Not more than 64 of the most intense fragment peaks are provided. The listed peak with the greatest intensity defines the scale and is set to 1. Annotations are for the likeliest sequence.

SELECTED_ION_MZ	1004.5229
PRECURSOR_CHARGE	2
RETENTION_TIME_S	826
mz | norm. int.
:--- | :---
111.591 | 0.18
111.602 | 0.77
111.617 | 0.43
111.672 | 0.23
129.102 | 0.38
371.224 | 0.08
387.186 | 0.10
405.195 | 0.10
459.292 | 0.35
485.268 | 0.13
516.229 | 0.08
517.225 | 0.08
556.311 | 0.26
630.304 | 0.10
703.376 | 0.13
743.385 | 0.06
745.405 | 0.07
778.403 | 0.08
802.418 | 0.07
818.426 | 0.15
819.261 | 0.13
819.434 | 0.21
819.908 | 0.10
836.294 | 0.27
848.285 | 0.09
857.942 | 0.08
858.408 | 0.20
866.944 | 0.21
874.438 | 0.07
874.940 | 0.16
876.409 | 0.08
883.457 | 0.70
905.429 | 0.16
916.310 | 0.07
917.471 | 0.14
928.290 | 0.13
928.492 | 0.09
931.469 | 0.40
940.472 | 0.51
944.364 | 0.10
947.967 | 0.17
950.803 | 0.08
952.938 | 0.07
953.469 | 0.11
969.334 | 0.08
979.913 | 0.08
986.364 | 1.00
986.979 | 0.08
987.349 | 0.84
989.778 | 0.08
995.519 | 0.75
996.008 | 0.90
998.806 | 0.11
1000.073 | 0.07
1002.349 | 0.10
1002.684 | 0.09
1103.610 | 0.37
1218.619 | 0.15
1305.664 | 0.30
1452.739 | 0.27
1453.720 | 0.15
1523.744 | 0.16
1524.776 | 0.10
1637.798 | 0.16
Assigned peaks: y3 405.20; y6 818.43; y9 1103.61; y10 1218.62; y11 1305.66; y12 1452.74; y13 1523.74; y14 1637.80; y15 2+ 883.46; y16 2+ 947.97; b3 371.22; b4 485.27; b5 556.31; b6 703.38; b8 905.43; b14 2+ 802.42; b15 2+ 866.94; b16 2+ 931.47; y1-H2O 129.10; y3-H2O 387.19; y15-H2O 2+ 874.44; y15-NH3 2+ 874.94; b15-H2O 2+ 857.94; precursor-H2O 2+ 995.52; precursor-NH3 2+ 996.01; EKEE internal 516.23
ID: IEKNAFSDVSVREKEEK
P(correct): 99%
PTMs: none
Formula: C86H142N24O31
Calculated monoisotopic mass: 2007.0273 Da
Explained intensity: 46%
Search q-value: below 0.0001
Protein match: Metal dependent phosphohydrolase (Amuc_0264, B2UMF8)
Location: 524-540
Protein's organism: Akkermansia muciniphila
Observed mass: 2007.031 Da
Residues the ladder does not order: V9-V11, R12-K14

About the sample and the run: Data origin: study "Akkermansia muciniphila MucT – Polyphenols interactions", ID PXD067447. The sample under study is from Akkermansia muciniphila ATCC BAA-835. Conditions of this sample: strain: MucT (ATCC BAA-835); material: cells; medium: basal medium; treatment: vehicle control; time: 21 h. Digestion enzyme: trypsin. The mass spectrometer used was Orbitrap Exploris 480, with HCD as the fragmentation method.